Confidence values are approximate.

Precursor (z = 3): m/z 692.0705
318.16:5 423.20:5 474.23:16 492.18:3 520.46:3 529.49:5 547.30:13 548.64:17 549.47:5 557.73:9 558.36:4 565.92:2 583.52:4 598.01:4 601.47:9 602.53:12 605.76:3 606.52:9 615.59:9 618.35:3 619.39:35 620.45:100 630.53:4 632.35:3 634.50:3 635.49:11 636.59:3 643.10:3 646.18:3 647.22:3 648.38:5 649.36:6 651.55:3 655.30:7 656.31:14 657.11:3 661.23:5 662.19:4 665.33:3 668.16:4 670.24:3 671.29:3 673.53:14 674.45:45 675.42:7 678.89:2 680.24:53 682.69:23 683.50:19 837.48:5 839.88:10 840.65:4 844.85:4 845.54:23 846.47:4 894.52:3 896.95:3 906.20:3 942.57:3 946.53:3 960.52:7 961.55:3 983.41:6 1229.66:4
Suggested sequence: EK[Label:13C(6)]PQALVTSPATPLPAGSGIK[Label:13C(6)] [firm, 99%]
Bonds covered: 8 of 20
Protein's organism: Mus musculus
Order not shown by the fragments: E1-K2, P3-L6, V7-T8, P13-L14, P15-K21
Assigned peaks: 635.49 is y7, 845.54 is y9, 946.53 is y10, 474.23 is y10^2, 557.73 is y12^2, 601.47 is y13^2, 906.20 is y19^2, 673.53 is b6, 960.52 is b9, 529.49 is b10^2, 1229.66 is b12, 615.59 is b12^2, 656.31 is b6-17, 942.57 is b9-18, 606.52 is b12-18^2, 636.59 is y7 iso1, 657.11 is b6-17 iso1, 846.47 is y9 iso1

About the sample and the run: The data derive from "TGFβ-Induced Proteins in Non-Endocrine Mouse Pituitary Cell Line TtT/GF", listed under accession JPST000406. Source species: Mus musculus. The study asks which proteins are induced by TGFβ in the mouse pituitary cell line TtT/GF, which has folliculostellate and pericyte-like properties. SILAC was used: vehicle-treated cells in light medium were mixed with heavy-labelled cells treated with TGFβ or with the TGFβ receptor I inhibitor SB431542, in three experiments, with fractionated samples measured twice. Sample details: strain: TtT/GF; material: cultured cells; silac mix: vehicle (light) and SB431542 TGFβ receptor I inhibitor (heavy); fraction: fraction 22. Proteins were digested with trypsin. The instrument in this experiment was LTQ Orbitrap. MS2 resolution: low (0.5 m/z tolerance).